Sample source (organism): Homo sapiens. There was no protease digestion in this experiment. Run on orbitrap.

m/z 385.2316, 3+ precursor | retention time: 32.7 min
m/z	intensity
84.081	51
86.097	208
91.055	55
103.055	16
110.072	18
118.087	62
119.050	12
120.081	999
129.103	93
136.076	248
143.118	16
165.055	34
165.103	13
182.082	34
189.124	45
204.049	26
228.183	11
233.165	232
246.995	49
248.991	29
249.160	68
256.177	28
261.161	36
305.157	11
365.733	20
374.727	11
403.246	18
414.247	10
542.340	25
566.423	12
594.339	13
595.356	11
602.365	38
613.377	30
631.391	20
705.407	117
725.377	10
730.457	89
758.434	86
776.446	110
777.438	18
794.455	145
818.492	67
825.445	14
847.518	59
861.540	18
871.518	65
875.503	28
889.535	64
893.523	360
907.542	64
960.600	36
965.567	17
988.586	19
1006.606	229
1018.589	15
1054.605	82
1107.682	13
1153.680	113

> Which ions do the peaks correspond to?
118.087 is y(1) +V, 189.124 is y(2) +A, 602.365 is y(5) +REK, 730.457 is y(6) +K, 365.733 is y(6)²⁺, 893.523 is y(7) +Y, 1006.606 is y(8) +L, 261.161 is b(2) +FL, 965.567 is b(7), 1018.589 is b(8)-H2O, 233.165 is a(2), 1153.680 is prec, 414.247 is internal KRE, 542.340 is internal KREK, 84.081 is K-NH3 immonium, 86.097 is L/I immonium, 120.081 is F immonium, 136.076 is Y immonium

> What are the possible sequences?
1. FLYKREKAV (secure)

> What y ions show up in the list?
y1, y2, y5, y6, y7 and y8.

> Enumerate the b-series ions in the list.
b2 and b7.

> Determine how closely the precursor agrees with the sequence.
Against the calculated m/z of 385.2291, the error is +6.4 ppm.

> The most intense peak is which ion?
The peak at m/z 120.081 is the ion F immonium, which here means the immonium ion of phenylalanine.